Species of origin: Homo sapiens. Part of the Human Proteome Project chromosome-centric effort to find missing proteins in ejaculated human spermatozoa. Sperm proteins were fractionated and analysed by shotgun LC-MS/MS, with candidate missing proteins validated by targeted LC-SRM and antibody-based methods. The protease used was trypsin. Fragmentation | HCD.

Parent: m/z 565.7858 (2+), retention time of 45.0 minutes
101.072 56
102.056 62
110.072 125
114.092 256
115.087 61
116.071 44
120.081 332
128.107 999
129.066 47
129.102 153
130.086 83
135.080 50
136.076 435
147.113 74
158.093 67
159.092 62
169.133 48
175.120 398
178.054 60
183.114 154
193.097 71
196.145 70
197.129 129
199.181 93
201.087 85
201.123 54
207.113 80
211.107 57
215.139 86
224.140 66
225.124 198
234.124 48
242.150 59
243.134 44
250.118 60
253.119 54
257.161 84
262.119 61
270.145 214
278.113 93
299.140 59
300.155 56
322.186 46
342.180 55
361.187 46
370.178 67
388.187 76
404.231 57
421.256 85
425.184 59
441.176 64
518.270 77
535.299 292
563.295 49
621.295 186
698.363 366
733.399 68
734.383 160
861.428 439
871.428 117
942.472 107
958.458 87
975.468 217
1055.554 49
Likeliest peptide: [+42.0106]-INYYNFVR
ID confidence: 0.99
PTMs: acetylation on the N-terminus | Calculated monoisotopic mass: 1129.5556 Da | Matched intensity: 56% | Bonds covered: 6 of 7 | Source protein: EF-hand domain-containing protein 1 (EFHC1, Q5JVL4) | Position in protein: 629-636 | Species: Homo sapiens | Observed mass: 1129.557 Da | Order not fixed by the main ion series: F6-V7
Ion assignments: 120.081 Imm-F, 128.107 a_1, 136.076 Imm-Y, 158.093 y_1-NH3, 175.120 y_1, 234.124 internal NF-CO, 242.150 a_2, 250.118 internal NY-CO, 253.119 b_2-NH3, 257.161 y_2-NH3, 262.119 internal NF, 270.145 b_2, 278.113 internal NY, 361.187 internal NFV, 404.231 y_3-NH3, 421.256 y_3, 425.184 internal YNF, 441.176 internal NYY, 518.270 y_4-NH3, 535.299 y_4, 698.363 y_5, 861.428 y_6, 975.468 y_7